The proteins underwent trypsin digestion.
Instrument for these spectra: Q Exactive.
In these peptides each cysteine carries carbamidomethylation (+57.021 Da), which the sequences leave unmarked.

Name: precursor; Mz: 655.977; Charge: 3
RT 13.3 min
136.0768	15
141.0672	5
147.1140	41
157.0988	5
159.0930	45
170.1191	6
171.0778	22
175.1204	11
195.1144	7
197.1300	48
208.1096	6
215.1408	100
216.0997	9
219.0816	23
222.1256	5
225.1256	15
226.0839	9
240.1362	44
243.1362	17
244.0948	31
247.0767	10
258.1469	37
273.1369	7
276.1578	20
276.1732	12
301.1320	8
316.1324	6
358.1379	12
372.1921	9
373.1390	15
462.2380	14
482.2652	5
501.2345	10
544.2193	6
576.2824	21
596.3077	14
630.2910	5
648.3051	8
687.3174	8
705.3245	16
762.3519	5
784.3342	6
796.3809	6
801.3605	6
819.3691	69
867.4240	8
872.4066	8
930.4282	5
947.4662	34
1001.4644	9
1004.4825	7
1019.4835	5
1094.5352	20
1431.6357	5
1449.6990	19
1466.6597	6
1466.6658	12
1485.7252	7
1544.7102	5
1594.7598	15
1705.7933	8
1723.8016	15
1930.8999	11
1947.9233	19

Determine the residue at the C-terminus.
It is lysine (K).

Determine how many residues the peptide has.
Peptide length = 15 residues.

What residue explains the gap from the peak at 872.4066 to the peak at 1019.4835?
Delta = 147.0769; match: phenylalanine (F) (residue mass 147.0684).

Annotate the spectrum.
147.1140: y1
276.1578: y2
462.2380: y3
576.2824: y4
705.3245: y5
819.3691: y6
947.4662: y7
1094.5352: y8
1466.6597: y11
1594.7598: y12
1723.8016: y13
243.1362: b2
872.4066: b7
1019.4835: b8
258.1469: y2-H2O
687.3174: y5-H2O
801.3605: y6-H2O
1705.7933: y13-H2O
225.1256: b2-H2O
482.2652: b4-H2O
596.3077: b5-H2O
1001.4644: b8-H2O
501.2345: b8-H2O^2+
215.1408: a2
216.0997: internal-NE-CO
226.0839: internal-NE-H2O
244.0948: internal-NE
273.1369: internal-NW-CO
276.1732: internal-FK
301.1320: internal-NW
316.1324: internal-WE
358.1379: internal-NEN
372.1921: internal-EKN
373.1390: internal-NEE
544.2193: internal-NENW
159.0930: immonium W

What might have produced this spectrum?
ELEKNEEFKNENWEK [99%]
Likely co-fragmented peptide: DMGNPSNNQHAMNNVYR, 3+, precursor 654.61. Ions: y1 175.1204, b2 247.0767, y6 796.3809, y7 867.4240, y8 1004.4825, y13 1544.7102